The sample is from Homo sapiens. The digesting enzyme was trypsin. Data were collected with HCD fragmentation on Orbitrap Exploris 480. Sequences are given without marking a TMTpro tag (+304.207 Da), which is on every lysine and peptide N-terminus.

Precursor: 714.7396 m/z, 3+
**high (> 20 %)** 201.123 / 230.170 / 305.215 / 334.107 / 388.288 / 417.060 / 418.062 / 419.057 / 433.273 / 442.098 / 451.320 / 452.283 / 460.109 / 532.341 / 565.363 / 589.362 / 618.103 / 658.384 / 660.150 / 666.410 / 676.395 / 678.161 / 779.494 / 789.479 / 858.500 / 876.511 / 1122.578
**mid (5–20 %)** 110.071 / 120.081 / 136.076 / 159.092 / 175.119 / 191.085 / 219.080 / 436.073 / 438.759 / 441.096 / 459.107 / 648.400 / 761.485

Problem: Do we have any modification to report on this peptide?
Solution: No, there is none to report.

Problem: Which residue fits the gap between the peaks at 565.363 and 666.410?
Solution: The interval measures 101.047 and matches threonine (T), residue mass 101.048.

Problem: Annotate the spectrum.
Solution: 451.320 (y1 +K) | 565.363 (y2 +N) | 666.410 (y3 +T) | 779.494 (y4 +L) | 433.273 (b1 +Q) | 532.341 (b2 +V) | 589.362 (b3 +G) | 676.395 (b4 +S) | 789.479 (b5 +I) | 876.511 (b6 +S) | 1122.578 (b8 +MD) | 648.400 (y3-H2O) | 761.485 (y4-H2O) | 658.384 (b4-H2O) | 858.500 (b6-H2O) | 191.085 (internal SM-CO) | 201.123 (internal SI) | 219.080 (internal SM) | 334.107 (internal SMD) | 305.215 (cleaved tag)

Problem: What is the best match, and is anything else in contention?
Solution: QVGSISMDLQLTNK
Posterior probability: 0.99
Alternatives: -

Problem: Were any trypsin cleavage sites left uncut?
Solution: Zero missed sites.